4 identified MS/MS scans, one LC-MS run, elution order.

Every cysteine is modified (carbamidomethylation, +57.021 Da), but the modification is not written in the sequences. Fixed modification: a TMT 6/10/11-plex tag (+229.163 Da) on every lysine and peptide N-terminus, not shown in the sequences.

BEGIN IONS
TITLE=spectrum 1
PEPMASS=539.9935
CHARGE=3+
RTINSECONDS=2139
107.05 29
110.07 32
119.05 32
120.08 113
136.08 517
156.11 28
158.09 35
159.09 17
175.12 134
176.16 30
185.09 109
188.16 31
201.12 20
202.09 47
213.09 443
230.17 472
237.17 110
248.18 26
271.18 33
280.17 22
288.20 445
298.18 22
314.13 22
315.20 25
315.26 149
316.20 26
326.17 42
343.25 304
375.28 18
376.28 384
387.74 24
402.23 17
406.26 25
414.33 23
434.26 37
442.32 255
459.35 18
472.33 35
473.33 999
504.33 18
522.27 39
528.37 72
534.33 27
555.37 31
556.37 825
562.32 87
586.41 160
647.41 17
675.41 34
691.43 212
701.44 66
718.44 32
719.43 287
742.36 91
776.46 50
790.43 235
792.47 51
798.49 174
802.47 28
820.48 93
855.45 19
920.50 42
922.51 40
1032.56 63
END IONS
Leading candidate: IVNYTPDLPK
P(correct): 99%
Elemental formula: C70[13C]8H126N14[15N]2O20
Peaks accounted for: Y immonium (136.08) | internal PD-CO (185.09) | internal PD (213.09) | cleaved tag (230.17) | y2^2+ (237.17) | internal TPD (314.13) | a1 (315.26) | internal PDL (326.17) | b1 (343.25) | y1 (376.28) | a2 (414.33) | b2 (442.32) | y2 (473.33) | a3 (528.37) | b3 (556.37) | y3 (586.41) | a4 (691.43) | y4 (701.44) | b4 (719.43) | y5 (798.49) | b5-H2O (802.47) | b5 (820.48) | b7 (1032.56)

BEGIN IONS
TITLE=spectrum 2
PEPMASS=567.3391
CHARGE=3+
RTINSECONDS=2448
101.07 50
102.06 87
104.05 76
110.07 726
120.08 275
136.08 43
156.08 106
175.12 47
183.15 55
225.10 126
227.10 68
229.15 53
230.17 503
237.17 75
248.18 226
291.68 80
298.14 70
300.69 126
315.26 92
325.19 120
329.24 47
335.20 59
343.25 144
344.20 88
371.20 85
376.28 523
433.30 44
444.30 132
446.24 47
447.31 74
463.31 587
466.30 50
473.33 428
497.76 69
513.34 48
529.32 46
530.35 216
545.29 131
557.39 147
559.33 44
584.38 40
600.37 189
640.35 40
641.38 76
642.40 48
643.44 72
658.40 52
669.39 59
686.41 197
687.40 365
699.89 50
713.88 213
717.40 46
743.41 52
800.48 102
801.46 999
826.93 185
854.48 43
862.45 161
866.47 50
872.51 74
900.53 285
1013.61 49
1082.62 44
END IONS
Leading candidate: ITLEDVISHSK
P(correct): 99%
Elemental formula: C70[13C]8H132N16[15N]2O23
Peaks accounted for: E immonium (102.06) | H immonium (110.07) | internal SH (225.10) | cleaved tag (230.17) | y3-H2O^2+ (291.68) | y3^2+ (300.69) | a1 (315.26) | y4-H2O^2+ (335.20) | b1 (343.25) | y4^2+ (344.20) | y1 (376.28) | b2 (444.30) | y2 (463.31) | b3 (557.39) | y3 (600.37) | y4-H2O (669.39) | y4 (687.40) | y5 (800.48) | b5 (801.46) | b6 (900.53) | b7 (1013.61) | b8-H2O (1082.62)

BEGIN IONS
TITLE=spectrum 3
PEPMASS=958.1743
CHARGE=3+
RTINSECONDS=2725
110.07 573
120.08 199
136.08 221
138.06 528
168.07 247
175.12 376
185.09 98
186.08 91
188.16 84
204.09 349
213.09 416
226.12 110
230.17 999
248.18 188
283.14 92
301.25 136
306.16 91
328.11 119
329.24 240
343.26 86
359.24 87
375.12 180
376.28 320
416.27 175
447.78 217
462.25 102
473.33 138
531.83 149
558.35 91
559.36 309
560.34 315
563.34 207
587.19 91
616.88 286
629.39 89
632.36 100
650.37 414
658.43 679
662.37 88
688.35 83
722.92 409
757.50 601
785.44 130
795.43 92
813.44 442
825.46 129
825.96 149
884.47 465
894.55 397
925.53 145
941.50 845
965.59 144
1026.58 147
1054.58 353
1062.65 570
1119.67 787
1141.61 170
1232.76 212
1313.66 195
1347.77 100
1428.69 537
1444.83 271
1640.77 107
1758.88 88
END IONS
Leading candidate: VSFSYAGLSGDDPDLGPAHVVTVIAR
P(correct): 99%
Elemental formula: C126[13C]4H203N32[15N]O40
Peaks accounted for: H immonium (110.07) | F immonium (120.08) | Y immonium (136.08) | y1 (175.12) | internal DP-CO (185.09) | internal DP (213.09) | internal GPA (226.12) | cleaved tag (230.17) | a1 (301.25) | internal PAH (306.16) | internal DDP (328.11) | b1 (329.24) | y3 (359.24) | internal SGDD (375.12) | b2 (416.27) | y8^2+ (447.78) | y10^2+ (531.83) | y5 (559.36) | y11^2+ (560.34) | b3 (563.34) | y12^2+ (616.88) | b4-H2O (632.36) | b4 (650.37) | y6 (658.43) | y14^2+ (722.92) | y7 (757.50) | a5 (785.44) | b5-H2O (795.43) | b5 (813.44) | b6 (884.47) | y8 (894.55) | b7 (941.50) | y9 (965.59) | a8 (1026.58) | b8 (1054.58) | y10 (1062.65) | y11 (1119.67) | b9 (1141.61) | b11 (1313.66) | y13 (1347.77) | b12 (1428.69) | y14 (1444.83) | b14 (1640.77)

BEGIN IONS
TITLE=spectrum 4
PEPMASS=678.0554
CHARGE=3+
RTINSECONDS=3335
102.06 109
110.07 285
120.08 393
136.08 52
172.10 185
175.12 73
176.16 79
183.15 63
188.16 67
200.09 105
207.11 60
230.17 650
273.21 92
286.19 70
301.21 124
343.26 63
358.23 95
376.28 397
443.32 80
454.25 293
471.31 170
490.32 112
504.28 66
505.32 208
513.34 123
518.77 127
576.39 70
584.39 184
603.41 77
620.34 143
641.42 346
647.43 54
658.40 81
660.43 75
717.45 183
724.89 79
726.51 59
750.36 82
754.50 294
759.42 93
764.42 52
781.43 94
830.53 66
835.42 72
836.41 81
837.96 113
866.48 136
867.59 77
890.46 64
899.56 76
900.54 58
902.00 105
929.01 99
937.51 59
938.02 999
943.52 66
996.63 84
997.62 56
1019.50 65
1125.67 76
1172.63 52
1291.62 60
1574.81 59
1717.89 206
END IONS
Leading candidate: AGLLGLLEEMRDEK
P(correct): 99%
Elemental formula: C83[13C]8H156N20[15N]2O27S
Peaks accounted for: E immonium (102.06) | cleaved tag (230.17) | a1 (273.21) | b1 (301.21) | b2 (358.23) | y1 (376.28) | a3 (443.32) | y5^2+ (454.25) | b3 (471.31) | y2 (505.32) | y6^2+ (518.77) | y3 (620.34) | b5 (641.42) | y10^2+ (724.89) | a6 (726.51) | b6 (754.50) | y4-NH3 (759.42) | b12^2+ (764.42) | y11^2+ (781.43) | y12^2+ (837.96) | y13^2+ (866.48) | b7 (867.59) | y5-NH3 (890.46) | b8 (996.63) | y6-NH3 (1019.50) | b9 (1125.67)
Probably mixed in: LFIGGLSFETTEESLR (3+, m/z 676.70): y1 (175.12) | y4 (504.28) | b3 (603.41) | b4 (660.43) | b5 (717.45) | b6 (830.53) | y7 (835.42)

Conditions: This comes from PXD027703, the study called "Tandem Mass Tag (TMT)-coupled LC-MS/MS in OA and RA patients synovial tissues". In terms of species, the sample is from Homo sapiens. Quantitative proteomics comparing synovial tissue from rheumatoid arthritis and osteoarthritis patients undergoing joint replacement. Patient samples were pooled into three groups per disease, TMT-labelled, combined into one multiplex and fractionated by high pH reversed phase; each run is one fraction of the mixed sample. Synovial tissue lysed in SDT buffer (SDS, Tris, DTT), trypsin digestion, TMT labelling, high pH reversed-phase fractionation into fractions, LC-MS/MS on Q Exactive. Recorded for this sample: run type: fraction series; material: synovial tissue; mixed groups: rheumatoid arthritis pools and osteoarthritis pools; extract: high pH reversed-phase peptide fraction. Peptides were generated by digestion with trypsin. The peptide ions were fragmented by HCD; the mass spectrometer was Q Exactive.